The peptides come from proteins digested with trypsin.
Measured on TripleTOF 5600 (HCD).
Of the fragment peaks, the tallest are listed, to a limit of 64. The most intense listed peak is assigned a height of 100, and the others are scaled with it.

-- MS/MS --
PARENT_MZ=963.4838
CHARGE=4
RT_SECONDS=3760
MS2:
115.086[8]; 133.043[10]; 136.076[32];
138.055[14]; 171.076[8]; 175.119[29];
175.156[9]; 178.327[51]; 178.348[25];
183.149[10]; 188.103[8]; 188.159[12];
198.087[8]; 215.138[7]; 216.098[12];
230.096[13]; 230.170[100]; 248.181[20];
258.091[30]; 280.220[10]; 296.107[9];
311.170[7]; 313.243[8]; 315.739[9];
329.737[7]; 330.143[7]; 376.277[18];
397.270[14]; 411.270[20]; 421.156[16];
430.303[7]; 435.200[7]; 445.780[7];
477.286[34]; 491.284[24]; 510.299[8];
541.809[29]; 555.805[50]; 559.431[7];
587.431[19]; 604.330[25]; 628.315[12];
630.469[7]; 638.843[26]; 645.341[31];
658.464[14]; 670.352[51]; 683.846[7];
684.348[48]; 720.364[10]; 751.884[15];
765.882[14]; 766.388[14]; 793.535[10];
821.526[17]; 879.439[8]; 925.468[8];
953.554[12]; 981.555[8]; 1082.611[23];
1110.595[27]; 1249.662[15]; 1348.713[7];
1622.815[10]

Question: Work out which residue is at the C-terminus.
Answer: Arginine [R].

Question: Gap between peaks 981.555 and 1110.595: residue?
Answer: The interval measures 129.040 and matches glutamate (E), residue mass 129.043.

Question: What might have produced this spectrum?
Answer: (+229.16)-K(+229.16)AYC(+57.02)EPC(+57.02)YINTLEQC(+57.02)NVC(+57.02)SK(+229.16)PIMER 0.99

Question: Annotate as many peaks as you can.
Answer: 230.170 = cleaved tag, 555.805 = b5(2+), 684.348 = b7(2+), 136.076 = immonium Y, 645.341 = y5, 175.119 = y1, 1110.595 = b5, 604.330 = b6(2+), 491.284 = b4(2+), 1082.611 = a5, 411.270 = b3(2+), 587.431 = b1, 821.526 = b3, 421.156 = PC(+57.02)Y internal, 1249.662 = y8, 766.388 = b8(2+) M+1, 658.464 = b2, 765.882 = b8(2+), 628.315 = y5-NH3, 793.535 = a3, 1622.815 = y11, 133.043 = immonium C(cam), 879.439 = b10(2+), 981.555 = b4, 329.737 = b2(2+), 435.200 = y3, 1348.713 = y9, 559.431 = a1, 630.469 = a2

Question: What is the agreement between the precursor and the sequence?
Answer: The error is +2.8 ppm, given a calculated m/z of 963.4811.

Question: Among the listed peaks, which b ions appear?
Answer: b1, b2, b3, b4, b5, b6, b7, b8 and b10.

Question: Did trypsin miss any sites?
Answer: Yes, 1: after K1.